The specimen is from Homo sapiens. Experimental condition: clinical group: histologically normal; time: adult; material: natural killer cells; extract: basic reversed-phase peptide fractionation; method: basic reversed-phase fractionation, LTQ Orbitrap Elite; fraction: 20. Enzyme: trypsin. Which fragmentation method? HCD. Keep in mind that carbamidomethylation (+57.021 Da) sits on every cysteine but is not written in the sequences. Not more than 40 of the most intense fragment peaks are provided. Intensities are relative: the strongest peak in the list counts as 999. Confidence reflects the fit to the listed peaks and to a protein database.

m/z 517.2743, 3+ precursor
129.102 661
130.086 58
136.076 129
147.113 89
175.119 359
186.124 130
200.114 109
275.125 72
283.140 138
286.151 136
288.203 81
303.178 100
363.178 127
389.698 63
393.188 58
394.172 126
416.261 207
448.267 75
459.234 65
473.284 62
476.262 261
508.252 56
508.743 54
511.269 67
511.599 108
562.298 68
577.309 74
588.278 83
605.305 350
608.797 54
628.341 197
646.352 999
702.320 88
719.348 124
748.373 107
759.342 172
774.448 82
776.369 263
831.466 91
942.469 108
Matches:
1) [Carbamyl]-RYLENGKETLQR, 0.99
Modified residues: carbamylation on the N-terminus
Theoretical neutral mass: 1548.8009 Da
Mass error: +0.1 ppm
Precursor neutral mass: 1548.801 Da
Stretches of unproven order: E8-T9
Marked peaks: 136.076 [imm. Y]; 175.119 [y_1]; 186.124 [internal GK]; 200.114 [b_1]; 286.151 [y_2-NH3]; 303.178 [y_2]; 363.178 [b_2]; 416.261 [y_3]; 448.267 [a_3]; 459.234 [b_3-NH3]; 476.262 [b_3]; 508.252 [b_8-H2O++]; 508.743 [b_8-NH3++]; 511.269 [precursor-H2O+++]; 511.599 [precursor-NH3+++]; 577.309 [a_4]; 588.278 [b_4-NH3]; 605.305 [b_4]; 628.341 [y_5-H2O]; 646.352 [y_5]; 702.320 [b_5-NH3]; 719.348 [b_5]; 748.373 [a_6]; 759.342 [b_6-NH3]; 774.448 [y_6]; 776.369 [b_6]; 831.466 [y_7]